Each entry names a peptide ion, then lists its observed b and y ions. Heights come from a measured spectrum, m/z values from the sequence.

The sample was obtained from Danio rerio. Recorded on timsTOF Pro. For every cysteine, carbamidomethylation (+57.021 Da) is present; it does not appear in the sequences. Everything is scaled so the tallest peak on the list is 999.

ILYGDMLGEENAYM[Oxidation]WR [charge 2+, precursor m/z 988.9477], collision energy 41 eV
361.198 723 y2
508.234 689 y3
562.287 637 b5
671.297 155 y4
693.328 155 b6
856.377 913 y6
985.420 740 y7
992.476 500 b9
1171.484 999 y9
1284.568 448 y10

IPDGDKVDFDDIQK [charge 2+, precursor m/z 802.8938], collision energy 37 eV
275.171 520 y2
326.171 155 b3
383.193 127 b4
388.255 999 y3
498.219 324 b5
503.282 492 y4
618.309 661 y5
626.314 478 b6
725.383 718 b7
765.378 380 y6
840.410 633 b8
880.405 324 y7
979.473 141 y8
987.478 464 b9
1107.568 127 y9
1217.532 535 b11
1279.616 535 y11
1458.675 127 b13

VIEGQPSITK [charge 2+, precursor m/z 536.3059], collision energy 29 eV
213.160 263 b2
248.160 105 y2
342.202 411 b3
361.245 124 y3
399.224 48 b4
448.277 291 y4
527.282 110 b5
545.329 837 y5
673.388 196 y6
711.367 53 b7
730.409 583 y7
824.451 148 b8
859.452 999 y8
925.499 100 b9
972.536 100 y9

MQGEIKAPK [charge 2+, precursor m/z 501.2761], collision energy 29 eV
244.166 431 y2
315.203 586 y3
317.128 394 b3
443.298 275 y4
556.382 238 y5
685.424 92 y6
742.446 999 y7
758.387 202 b7

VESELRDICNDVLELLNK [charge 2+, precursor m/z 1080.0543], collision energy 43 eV
374.240 350 y3
487.324 999 y4
616.366 508 y5
729.451 754 y6
828.519 631 y7
942.489 508 b8
1331.590 245 b11

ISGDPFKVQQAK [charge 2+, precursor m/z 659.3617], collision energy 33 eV
218.150 98 y2
258.145 375 b3
346.208 339 y3
373.172 999 b4
470.225 107 b5
474.267 945 y4
573.336 776 y5
617.293 437 b6
701.430 598 y6
745.388 178 b7
844.456 392 b8
848.499 80 y7
945.552 437 y8
972.515 232 b9
1060.579 384 y9
1100.573 89 b10
1117.600 285 y10
1171.611 80 b11
1204.632 170 y11

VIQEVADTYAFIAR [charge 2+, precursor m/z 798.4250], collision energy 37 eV
341.218 443 b3
470.261 435 b4
506.309 314 y4
569.329 282 b5
577.346 999 y5
740.409 346 y6
755.393 201 b7
841.457 89 y7
856.441 185 b8
956.484 169 y8
1019.504 161 b9
1027.521 298 y9
1126.589 89 y10
1255.632 185 y11

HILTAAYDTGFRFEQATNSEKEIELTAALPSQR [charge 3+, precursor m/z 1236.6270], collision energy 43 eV
251.150 688 b2
364.234 508 b3
465.282 688 b4
487.262 753 y4
536.319 720 b5
600.346 147 y5
607.356 295 b6
671.383 475 y6
728.412 426 y13(2+)
742.421 360 y7
770.420 524 b7
843.468 720 y8
885.446 393 b8
911.450 688 b16(2+)
943.995 410 y17(2+)
956.552 197 y9
1018.995 328 b18(2+)
1043.542 344 y19(2+)
1085.595 377 y10
1127.032 147 b20(2+)
1181.598 999 y21(2+)
1190.584 180 b11
1191.080 328 b21(2+)
1198.679 147 y11
1255.601 835 b22(2+)
1361.693 213 y24(2+)
1376.664 688 b24(2+)
1551.262 410 y27(2+)
1611.309 393 b29(2+)
1622.796 377 b14

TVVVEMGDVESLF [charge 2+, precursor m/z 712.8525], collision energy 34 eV
201.123 248 b2
279.170 410 y2
300.192 410 b3
366.202 225 y3
399.260 449 b4
495.245 201 y4
528.303 999 b5
594.313 70 y5
659.343 380 b6
716.365 372 b7
766.362 178 y7
831.392 589 b8
897.402 240 y8
930.460 619 b9
1026.445 263 y9
1059.503 147 b10
1146.535 186 b11
1224.582 279 y11

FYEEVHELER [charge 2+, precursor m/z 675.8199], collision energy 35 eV
304.162 103 y2
311.139 183 b2
417.246 164 y3
440.182 351 b3
546.288 303 y4
569.224 185 b4
668.293 57 b5
683.347 999 y5
782.416 180 y6
805.352 41 b6
911.458 91 y7
934.394 43 b7
1040.501 135 y8
1047.478 78 b8
1203.564 77 y9

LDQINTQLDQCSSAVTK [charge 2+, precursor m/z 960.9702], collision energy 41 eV
248.160 432 y2
347.229 413 y3
357.177 432 b3
418.266 230 y4
470.261 999 b4
505.298 451 y5
584.304 202 b5
592.330 288 y6
685.352 86 b6
752.361 192 y7
813.410 336 b7
880.419 528 y8
926.494 86 b8
995.446 989 y9
1041.521 96 b9
1108.530 500 y10
1236.589 211 y11
1329.610 86 b11

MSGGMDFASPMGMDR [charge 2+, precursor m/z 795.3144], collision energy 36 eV
276.101 312 b3
290.146 68 y2
333.123 346 b4
421.186 74 y3
464.163 261 b5
478.208 363 y4
579.190 159 b6
609.248 57 y5
706.301 999 y6
726.259 295 b7
793.333 778 y7
797.296 62 b8
864.370 778 y8
884.328 267 b9
1011.439 272 y9
1126.466 199 y10
1169.442 216 b12
1314.528 57 y12
1371.549 62 y13
1458.581 170 y14